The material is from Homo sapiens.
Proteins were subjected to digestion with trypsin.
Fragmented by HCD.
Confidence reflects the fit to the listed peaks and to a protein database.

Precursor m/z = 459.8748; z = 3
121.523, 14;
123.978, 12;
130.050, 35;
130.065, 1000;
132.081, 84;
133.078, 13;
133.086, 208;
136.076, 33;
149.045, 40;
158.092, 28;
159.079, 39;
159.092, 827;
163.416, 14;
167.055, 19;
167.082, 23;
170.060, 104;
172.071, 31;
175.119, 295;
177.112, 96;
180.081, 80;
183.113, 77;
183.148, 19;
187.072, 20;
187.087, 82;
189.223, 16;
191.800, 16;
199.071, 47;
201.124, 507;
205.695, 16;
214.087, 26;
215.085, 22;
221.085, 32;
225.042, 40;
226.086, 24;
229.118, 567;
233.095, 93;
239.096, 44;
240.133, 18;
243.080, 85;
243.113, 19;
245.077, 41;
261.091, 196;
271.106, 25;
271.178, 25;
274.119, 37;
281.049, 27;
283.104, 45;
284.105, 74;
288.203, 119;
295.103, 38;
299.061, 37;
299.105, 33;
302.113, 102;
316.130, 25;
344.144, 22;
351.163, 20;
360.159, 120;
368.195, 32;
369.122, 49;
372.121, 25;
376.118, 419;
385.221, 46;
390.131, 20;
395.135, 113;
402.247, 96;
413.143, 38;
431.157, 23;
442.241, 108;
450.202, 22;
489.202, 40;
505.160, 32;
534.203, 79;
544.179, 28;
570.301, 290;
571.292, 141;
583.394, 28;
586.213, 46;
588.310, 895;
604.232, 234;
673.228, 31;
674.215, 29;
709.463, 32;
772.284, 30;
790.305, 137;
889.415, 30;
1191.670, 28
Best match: VEMEDWEGNLR
Confidence: very high, 99%
Runners-up: n/a
Modified residues: none
Protein match: Angiopoietin-related protein 7 (ANGPTL7, O43827)
Residues: 221-231
Organism: Homo sapiens
Neutral mass: 1376.603 Da
Order not shown by the fragments: V1-E2, E7-G8
Peak annotations:
m/z 158.092: y1-NH3
m/z 159.092: Imm-W
m/z 172.071: int(GN)
m/z 175.119: y1
m/z 187.072: int(EG)
m/z 201.124: a2
m/z 229.118: b2
m/z 233.095: int(EM-CO)
m/z 243.080: int(EM-H2O)
m/z 245.077: int(ED)
m/z 261.091: int(EM)
m/z 271.178: y2-NH3
m/z 274.119: int(DW-CO)
m/z 288.203: y2
m/z 302.113: int(DW)
m/z 316.130: int(WE)
m/z 360.159: b3
m/z 372.121: int(EME-H2O)
m/z 376.118: int(MED)
m/z 385.221: y3-NH3
m/z 390.131: int(EME)
m/z 402.247: y3
m/z 413.143: int(EDW-H2O)
m/z 431.157: int(EDW)
m/z 442.241: y4-NH3
m/z 489.202: b4
m/z 505.160: int(EMED)
m/z 570.301: y5-H2O
m/z 586.213: b5-H2O
m/z 588.310: y5
m/z 604.232: b5
m/z 790.305: b6
m/z 889.415: y7